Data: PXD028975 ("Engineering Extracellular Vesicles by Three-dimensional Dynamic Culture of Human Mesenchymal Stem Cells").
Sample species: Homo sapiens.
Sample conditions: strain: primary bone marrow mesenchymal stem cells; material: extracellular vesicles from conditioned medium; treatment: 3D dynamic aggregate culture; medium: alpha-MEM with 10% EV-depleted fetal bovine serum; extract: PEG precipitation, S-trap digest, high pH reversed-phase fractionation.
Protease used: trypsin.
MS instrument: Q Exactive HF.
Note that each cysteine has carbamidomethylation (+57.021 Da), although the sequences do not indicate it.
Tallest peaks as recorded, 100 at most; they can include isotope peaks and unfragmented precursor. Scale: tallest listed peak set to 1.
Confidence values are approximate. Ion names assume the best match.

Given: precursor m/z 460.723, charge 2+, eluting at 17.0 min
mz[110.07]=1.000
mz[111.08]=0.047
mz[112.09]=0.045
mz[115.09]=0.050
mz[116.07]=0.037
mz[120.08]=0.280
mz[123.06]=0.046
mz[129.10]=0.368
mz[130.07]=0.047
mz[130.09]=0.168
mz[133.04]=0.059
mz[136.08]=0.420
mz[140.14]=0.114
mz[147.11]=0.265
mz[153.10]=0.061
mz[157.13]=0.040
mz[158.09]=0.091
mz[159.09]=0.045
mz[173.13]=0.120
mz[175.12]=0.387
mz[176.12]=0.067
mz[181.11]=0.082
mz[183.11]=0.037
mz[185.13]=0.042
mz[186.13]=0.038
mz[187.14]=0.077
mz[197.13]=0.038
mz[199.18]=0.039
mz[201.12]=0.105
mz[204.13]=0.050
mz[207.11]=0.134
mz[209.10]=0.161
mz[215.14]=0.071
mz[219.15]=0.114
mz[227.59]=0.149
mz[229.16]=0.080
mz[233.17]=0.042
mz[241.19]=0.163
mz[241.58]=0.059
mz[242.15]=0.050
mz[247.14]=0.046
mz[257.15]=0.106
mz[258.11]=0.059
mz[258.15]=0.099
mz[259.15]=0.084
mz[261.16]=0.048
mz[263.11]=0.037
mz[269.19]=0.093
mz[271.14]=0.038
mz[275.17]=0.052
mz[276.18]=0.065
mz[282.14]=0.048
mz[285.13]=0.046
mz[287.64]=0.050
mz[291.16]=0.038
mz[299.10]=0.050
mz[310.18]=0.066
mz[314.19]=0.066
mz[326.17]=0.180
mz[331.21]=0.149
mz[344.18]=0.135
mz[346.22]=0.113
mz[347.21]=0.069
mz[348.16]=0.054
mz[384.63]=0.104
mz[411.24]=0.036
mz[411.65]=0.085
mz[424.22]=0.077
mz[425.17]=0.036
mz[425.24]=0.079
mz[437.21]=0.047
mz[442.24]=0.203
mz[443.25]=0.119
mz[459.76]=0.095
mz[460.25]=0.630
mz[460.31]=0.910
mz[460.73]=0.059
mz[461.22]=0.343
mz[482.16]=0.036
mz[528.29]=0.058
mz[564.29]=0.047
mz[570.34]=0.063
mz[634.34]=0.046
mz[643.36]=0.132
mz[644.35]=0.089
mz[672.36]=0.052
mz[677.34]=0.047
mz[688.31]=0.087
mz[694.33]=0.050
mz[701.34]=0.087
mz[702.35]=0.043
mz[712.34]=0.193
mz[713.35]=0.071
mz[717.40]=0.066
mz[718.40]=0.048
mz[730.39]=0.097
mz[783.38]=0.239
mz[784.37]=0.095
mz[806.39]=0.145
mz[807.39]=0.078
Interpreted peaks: 110.07 immonium H, 111.08 immonium H iso1, 112.09 immonium R-17, 136.08 immonium Y, 158.09 y1-17, 159.09 immonium W, 175.12 y1, 176.12 y1 iso1, 181.11 a2, 209.10 b2, 348.16 y5-17^2, 694.33 y5-18, 712.34 y5, 783.38 y6, 784.37 y6 iso1
Leading candidate: HATYSWR
Est. probability: 65%
Other candidates: nothing close